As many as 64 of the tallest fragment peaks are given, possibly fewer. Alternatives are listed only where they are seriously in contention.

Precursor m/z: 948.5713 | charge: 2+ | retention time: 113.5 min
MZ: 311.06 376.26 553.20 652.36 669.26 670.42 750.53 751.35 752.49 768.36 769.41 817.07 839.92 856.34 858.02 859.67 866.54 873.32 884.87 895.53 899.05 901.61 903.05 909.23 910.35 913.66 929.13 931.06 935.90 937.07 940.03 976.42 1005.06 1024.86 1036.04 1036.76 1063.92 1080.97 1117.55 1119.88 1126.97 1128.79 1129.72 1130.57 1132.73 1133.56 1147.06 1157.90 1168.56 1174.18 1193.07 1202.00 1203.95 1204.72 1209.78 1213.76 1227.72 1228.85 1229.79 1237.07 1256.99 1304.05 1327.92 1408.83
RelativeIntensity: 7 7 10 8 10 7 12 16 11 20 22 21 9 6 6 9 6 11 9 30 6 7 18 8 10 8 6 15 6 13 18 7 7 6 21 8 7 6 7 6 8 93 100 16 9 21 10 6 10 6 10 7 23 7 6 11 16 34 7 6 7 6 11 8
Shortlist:
  QAQIEVVPSASALIIK[TMT6plex], probability 65%
Neutral mass: 1895.128 Da
Fragment matches: 311.06 b3-NH3+; 376.26 y1+; 553.20 b5-NH3+; 652.36 b6-NH3+; 669.26 b6+; 750.53 b7-H2O+; 751.35 b7-NH3+; 768.36 b7+; 769.41 y5-NH3+; 873.32 y6+; 884.87 y15++; 1128.79 y9+; 1209.78 y10-H2O+; 1227.72 y10+

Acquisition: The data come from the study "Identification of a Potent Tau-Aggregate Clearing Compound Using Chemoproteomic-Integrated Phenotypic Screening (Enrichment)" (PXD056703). Biological source: Homo sapiens. Sample details: strain: SH-SY5Y; material: cell lysate; extract: streptavidin enrichment of probe-labelled proteins. Enzyme: trypsin. Run on Orbitrap Fusion Lumos, fragmented with CID. Fragment m/z values are accurate only to about 0.5.